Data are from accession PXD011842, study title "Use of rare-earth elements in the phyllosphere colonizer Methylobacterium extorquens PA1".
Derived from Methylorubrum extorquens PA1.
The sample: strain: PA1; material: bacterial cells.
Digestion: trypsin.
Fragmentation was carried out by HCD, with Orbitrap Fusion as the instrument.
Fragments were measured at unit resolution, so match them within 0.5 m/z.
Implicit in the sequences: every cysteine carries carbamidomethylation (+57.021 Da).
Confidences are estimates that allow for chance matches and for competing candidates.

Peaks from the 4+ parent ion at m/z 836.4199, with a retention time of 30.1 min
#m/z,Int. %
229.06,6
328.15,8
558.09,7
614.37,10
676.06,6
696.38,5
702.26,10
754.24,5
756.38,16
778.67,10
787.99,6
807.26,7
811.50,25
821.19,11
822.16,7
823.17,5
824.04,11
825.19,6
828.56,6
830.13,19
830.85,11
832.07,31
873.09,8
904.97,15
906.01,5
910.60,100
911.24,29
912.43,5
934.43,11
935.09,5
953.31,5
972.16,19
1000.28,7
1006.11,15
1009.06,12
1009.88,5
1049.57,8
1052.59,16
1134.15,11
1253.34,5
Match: TPETNAPQGNTQSGDGKDTARPVPAPQVQPQR
Match confidence: 90%
Mods: none
Calculated mass: 3341.6349 Da
Intensity explained: 43%
Cleavages seen: 5 of 31
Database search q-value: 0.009
Ions assigned:
1009.06: y19(2+)
1052.59: y20(2+)
702.26: y20(3+)
910.60: y26(3+)
934.43: y27(3+)
1006.11: y29(3+)
328.15: b3
614.37: b6
778.67: b16(2+) or y22(3+)
832.07: precursor-H2O(4+)